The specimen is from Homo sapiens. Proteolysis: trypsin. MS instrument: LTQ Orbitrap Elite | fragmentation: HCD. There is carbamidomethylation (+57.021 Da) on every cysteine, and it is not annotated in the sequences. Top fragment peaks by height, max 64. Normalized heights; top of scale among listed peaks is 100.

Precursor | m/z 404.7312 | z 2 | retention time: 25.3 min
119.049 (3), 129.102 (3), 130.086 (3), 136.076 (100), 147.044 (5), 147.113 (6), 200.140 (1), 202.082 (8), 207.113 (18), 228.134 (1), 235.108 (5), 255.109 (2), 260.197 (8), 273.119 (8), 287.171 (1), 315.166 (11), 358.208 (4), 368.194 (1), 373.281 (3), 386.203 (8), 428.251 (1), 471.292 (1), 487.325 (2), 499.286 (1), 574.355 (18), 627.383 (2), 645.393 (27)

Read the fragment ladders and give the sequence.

Neutral mass 807.448 Da (precursor m/z 404.7312, 2+).

y series, C-terminal residue first, counted from water plus a proton (19.018):
y1 147.113: +128.095 = K
y2 260.197: +113.084 = L/I
y3 373.281: +113.084 = L/I
y4 487.325: +114.044 = N
y5 574.355: +87.030 = S
y6 645.393: +71.038 = A
Remaining mass between the last y ion and MH+: 163.06 = Y

Peptide matched to the spectrum: YASNLLK, computed mass 807.449 Da. These steps cannot tell L from I.

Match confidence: secure, 99%
Interpreted peaks:
* 147.113 = y1+
* 260.197 = y2+
* 373.281 = y3+
* 487.325 = y4+
* 574.355 = y5+
* 645.393 = y6+
* 235.108 = b2+
* 129.102 = y1-H2O+
* 130.086 = y1-NH3+
* 627.383 = y6-H2O+
* 207.113 = a2+
* 200.140 = internal-NL-CO
* 202.082 = internal-SN
* 228.134 = internal-NL
* 255.109 = internal-ASN-H2O
* 273.119 = internal-ASN
* 315.166 = internal-SNL
* 386.203 = internal-ASNL
* 428.251 = internal-SNLL
* 136.076 = imm(Y)